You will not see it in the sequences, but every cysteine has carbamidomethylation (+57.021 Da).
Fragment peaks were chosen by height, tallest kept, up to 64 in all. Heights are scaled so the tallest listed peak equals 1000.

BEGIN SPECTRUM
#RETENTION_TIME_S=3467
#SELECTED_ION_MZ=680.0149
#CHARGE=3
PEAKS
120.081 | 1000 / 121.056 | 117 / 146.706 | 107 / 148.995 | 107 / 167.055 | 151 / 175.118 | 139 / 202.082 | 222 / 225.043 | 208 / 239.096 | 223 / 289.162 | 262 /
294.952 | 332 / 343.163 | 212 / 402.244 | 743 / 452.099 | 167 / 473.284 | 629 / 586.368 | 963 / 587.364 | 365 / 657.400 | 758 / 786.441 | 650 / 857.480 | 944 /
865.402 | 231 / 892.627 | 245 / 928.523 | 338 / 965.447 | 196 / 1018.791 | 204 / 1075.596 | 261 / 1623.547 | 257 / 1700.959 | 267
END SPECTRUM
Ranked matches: {"NSSTMDLTLFAAEAIALNR": 0.99}
Formula: C87H144N24O30S | Calculated monoisotopic mass: 2037.0201 Da | Protein's organism: Homo sapiens | Precursor neutral mass: 2037.023 Da | Residues whose order the peaks leave open: N1-S2, S3-L9
Peak labels: 120.081: Imm-F, 175.118: y1, 202.082: b2, 289.162: y2, 343.163: internal-AAEA, 402.244: y3, 473.284: y4, 586.368: y5, 657.400: y6, 786.441: y7, 857.480: y8, 928.523: y9, 1075.596: y10

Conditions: Source organism: Homo sapiens. Digestion was done with trypsin. Peptides were fragmented with HCD.